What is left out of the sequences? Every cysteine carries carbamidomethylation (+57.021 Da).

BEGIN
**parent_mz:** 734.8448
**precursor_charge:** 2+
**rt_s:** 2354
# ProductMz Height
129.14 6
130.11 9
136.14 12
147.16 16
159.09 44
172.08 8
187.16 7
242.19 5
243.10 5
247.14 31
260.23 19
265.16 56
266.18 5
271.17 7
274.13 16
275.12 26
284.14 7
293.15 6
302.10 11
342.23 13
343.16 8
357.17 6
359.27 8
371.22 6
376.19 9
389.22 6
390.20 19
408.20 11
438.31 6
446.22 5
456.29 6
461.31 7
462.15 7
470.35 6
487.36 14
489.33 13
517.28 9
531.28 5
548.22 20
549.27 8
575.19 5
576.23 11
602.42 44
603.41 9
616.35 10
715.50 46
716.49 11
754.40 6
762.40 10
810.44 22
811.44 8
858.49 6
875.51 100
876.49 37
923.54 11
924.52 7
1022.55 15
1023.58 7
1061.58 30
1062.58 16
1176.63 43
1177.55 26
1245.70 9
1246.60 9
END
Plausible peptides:
#1 EYDWCIDQVLK, confident
Modifications: only the fixed ones | Elemental formula: C66H97N15O21S | Explained intensity: 68% | Backbone bonds with an ion: 9 of 10 | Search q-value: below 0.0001 | Precursor neutral mass: 1467.675 Da
Labelled peaks: {"y1 +K": 147.16, "y2 +L": 260.23, "y3 +V": 359.27, "y4 +Q": 487.36, "y5 +D": 602.42, "y6 +I": 715.50, "y7 +C": 875.51, "y7²⁺": 438.31, "y8 +W": 1061.58, "y8²⁺": 531.28, "y9 +D": 1176.63, "b2 +EY": 293.15, "b3 +D": 408.20, "b5 +WC": 754.40, "y1-H2O": 129.14, "y1-NH3": 130.11, "y2-H2O": 242.19, "y3-NH3": 342.23, "y4-NH3": 470.35, "y7-NH3": 858.49, "b2-H2O": 275.12, "b3-H2O": 390.20, "b4-H2O": 576.23, "a2": 265.16, "immonium Y": 136.14, "immonium W": 159.09, "y5 iso1": 603.41, "y6 iso1": 716.49, "y7 iso1": 876.49, "y8 iso1": 1062.58, "y9 iso1": 1177.55}

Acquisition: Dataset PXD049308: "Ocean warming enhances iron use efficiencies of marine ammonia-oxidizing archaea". Taxon: Nitrosopumilus maritimus SCM1. Sample conditions: strain: SCM1; material: whole cells; medium: trace metal clean medium with 1 mM ammonia. Cleaved with trypsin. Acquisition was done on Orbitrap Fusion. Fragments were measured at unit resolution, so match them within 0.5 m/z.